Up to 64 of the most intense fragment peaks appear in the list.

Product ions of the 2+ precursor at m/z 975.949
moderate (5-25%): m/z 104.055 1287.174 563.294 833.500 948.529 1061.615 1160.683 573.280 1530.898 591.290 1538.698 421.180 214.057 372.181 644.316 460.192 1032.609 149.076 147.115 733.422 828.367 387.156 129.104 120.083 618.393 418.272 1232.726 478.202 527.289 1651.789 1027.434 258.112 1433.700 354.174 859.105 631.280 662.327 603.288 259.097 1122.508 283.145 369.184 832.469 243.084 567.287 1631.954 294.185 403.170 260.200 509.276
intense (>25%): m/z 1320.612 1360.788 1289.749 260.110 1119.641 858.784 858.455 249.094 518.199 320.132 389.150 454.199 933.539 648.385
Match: MQEELPTFFSSNMDFK
Match confidence: firm
Mods: none
Chemical formula: C87H127N19O28S2
Calculated mass: 1949.8539 Da
Intensity explained: 30%
Backbone bonds with an ion: 8 of 15
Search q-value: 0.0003
Observed mass: 1949.883 Da
Order not shown by the fragments: M1-Q2, P6-T7, S10-D14
Interpreted peaks:
- 147.115: y1
- 294.185: y2
- 828.367: y7
- 1122.508: y9
- 1320.612: y11
- 1433.700: y12
- 260.110: b2
- 389.150: b3
- 518.199: b4
- 631.280: b5
- 129.104: y1-H2O
- 243.084: b2-NH3
- 603.288: a5
- 354.174: int EEL-H2O
- 372.181: int EEL
- 387.156: int QEE
- 104.055: imm(M)
- 120.083: imm(F)
Probably co-isolated: TM(ox)ATGIAGLSVTVDSLSAIK, 2+, precursor 976.04. Ions: b2 249.094, y2 260.200, b3 320.132, y4 418.272, b4 421.180, b5 478.202, b6 591.290, y6 618.393, b7 662.327, y7 733.422, y9 933.539, y10 1032.609, y11 1119.641, y12 1232.726, y13 1289.749, y14 1360.788, y16 1530.898, y17 1631.954

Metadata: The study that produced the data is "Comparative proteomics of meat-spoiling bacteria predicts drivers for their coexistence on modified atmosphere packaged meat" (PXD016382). Sample details: material: bacterial cells; medium: meat simulation medium; time: exponential growth phase. Peptides were generated by digestion with trypsin. Acquired on Q Exactive HF-X with HCD.